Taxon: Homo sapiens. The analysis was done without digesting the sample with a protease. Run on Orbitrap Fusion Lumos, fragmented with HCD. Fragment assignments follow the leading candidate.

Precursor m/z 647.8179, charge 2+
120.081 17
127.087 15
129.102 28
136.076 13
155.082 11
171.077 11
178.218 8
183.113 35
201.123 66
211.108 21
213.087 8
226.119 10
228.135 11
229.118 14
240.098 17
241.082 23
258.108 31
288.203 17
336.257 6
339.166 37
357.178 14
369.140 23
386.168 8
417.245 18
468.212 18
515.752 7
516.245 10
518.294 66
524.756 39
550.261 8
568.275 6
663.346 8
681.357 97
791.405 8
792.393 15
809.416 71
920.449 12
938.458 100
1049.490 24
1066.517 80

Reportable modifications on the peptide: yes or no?
The answer is no.

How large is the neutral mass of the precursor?
The m/z less the proton mass (1.00728), all multiplied by 2, is 1293.621 Da.

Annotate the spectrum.
m/z 136.08: imm. Y
m/z 201.12: a2
m/z 211.11: b2-H2O
m/z 228.14: internal VQ
m/z 229.12: b2
m/z 240.10: internal QE-H2O
m/z 258.11: internal QE
m/z 288.20: y2
m/z 339.17: b3-H2O
m/z 357.18: b3
m/z 386.17: internal QEQ
m/z 417.25: y3
m/z 468.21: b4-H2O
m/z 518.29: y4
m/z 524.76: y8-H2O++
m/z 550.26: internal YTER
m/z 663.35: y5-H2O
m/z 681.36: y5
m/z 791.41: y6-H2O
m/z 792.39: y6-NH3
m/z 809.42: y6
m/z 920.45: y7-H2O
m/z 938.46: y7
m/z 1049.49: y8-NH3
m/z 1066.52: y8

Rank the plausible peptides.
#1 EVQEQYTERL (almost certain)

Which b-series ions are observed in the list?
b2 and b3.

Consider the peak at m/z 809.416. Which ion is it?
m/z 809.416 is y6: the last 6 residues (QYTERL), charge 1+.

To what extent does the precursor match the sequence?
The expected m/z is 647.8173, making the error +0.9 ppm.